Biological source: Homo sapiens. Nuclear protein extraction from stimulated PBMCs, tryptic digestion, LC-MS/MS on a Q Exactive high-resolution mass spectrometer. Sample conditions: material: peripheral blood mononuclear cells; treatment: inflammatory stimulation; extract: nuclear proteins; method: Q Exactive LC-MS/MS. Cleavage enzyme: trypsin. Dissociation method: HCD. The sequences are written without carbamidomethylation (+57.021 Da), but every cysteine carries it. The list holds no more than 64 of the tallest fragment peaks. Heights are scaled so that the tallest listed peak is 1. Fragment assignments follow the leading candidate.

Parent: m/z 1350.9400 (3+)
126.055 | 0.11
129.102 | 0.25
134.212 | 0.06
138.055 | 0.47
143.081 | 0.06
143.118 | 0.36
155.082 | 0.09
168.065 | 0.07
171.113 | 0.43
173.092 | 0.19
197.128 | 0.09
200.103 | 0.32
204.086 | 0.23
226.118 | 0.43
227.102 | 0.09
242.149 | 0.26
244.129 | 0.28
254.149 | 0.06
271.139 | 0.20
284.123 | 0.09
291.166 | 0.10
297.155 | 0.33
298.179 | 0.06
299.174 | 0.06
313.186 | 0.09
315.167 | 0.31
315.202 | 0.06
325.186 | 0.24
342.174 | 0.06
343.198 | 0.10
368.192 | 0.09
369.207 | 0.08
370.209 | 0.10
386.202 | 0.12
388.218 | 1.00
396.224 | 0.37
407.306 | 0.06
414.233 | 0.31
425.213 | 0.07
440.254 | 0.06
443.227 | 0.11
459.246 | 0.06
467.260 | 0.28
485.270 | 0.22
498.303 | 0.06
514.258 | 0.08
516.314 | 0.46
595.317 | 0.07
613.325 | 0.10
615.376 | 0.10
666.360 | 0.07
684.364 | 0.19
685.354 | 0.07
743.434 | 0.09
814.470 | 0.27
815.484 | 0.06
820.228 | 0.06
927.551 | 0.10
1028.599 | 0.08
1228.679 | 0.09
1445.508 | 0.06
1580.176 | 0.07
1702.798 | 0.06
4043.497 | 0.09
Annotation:
291.166	y3+
388.218	y4+
516.314	y5+
615.376	y6+
743.434	y7+
814.470	y8+
927.551	y9+
1028.599	y10+
1228.679	y12+
171.113	b2+
242.149	b3+
343.198	b4+
414.233	b5+
485.270	b6+
613.325	b7+
684.364	b8+
129.102	y1-H2O+
370.209	y4-H2O+
498.303	y5-H2O+
325.186	b4-H2O+
396.224	b5-H2O+
467.260	b6-H2O+
595.317	b7-H2O+
666.360	b8-H2O+
143.118	a2+
315.202	a4+
143.081	internal AA
155.082	internal GP
173.092	internal AT
200.103	internal AQ
226.118	internal ATA-H2O
227.102	internal PE
244.129	internal ATA
271.139	internal AAQ
284.123	internal GPE
313.186	internal LAQ
315.167	internal ATAA
342.174	internal AAQA
Suggested sequence: AVATAAQAQTGPEEDSGSSEEESDSEEEAETLAQVKPSGK picked at isotope +1
Match confidence: 85%
PTMs: none; Elemental formula: C163H261N45O75; Matched intensity: 74%; Bond coverage: 16 of 39; Observed mass: 4049.798 Da (M+1 peak)